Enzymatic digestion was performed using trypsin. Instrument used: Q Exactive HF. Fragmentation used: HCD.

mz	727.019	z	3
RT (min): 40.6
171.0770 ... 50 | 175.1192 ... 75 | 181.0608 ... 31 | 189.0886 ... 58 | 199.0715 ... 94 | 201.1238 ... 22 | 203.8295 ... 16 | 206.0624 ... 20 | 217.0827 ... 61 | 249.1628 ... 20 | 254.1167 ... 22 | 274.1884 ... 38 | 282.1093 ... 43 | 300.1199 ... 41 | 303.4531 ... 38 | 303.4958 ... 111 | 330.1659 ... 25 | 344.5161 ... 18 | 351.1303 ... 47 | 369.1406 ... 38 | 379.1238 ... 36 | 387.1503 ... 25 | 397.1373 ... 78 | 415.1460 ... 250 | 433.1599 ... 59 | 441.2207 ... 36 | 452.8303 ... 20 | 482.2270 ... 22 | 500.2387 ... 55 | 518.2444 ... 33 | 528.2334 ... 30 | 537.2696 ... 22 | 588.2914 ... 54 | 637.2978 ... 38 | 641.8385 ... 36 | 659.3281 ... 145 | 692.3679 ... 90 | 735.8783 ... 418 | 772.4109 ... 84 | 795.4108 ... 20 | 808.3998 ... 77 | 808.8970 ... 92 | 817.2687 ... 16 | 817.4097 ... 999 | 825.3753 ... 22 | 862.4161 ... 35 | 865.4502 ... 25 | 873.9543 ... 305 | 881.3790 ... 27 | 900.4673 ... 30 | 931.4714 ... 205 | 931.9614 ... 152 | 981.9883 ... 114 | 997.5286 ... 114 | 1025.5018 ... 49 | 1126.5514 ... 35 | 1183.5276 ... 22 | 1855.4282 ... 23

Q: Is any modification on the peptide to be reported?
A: No.

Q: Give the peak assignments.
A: 817.4097 (y13^2), 735.8783 (y12^2), 873.9543 (y14^2), 415.1460 (b4-H2O), 931.4714 (y15^2), 659.3281 (y5), 981.9883 (y16^2), 997.5286 (y8), 199.0715 (b2-H2O), 808.8970 (y13-NH3^2), 692.3679 (y11^2), 772.4109 (y6), 808.3998 (y13-H2O^2), 175.1192 (y1), 217.0827 (b2), 433.1599 (b4), 189.0886 (a2), 588.2914 (y4), 1025.5018 (y17^2), 300.1199 (b3-H2O), 641.8385 (y10^2), 441.2207 (y3), 1126.5514 (y9), 518.2444 (b9-H2O^2), 528.2334 (b5-H2O), 900.4673 (y7), 330.1659 (y5^2), 865.4502 (y14-NH3^2)

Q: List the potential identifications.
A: ESTDIYSTREPQLAFHER, probability 0.99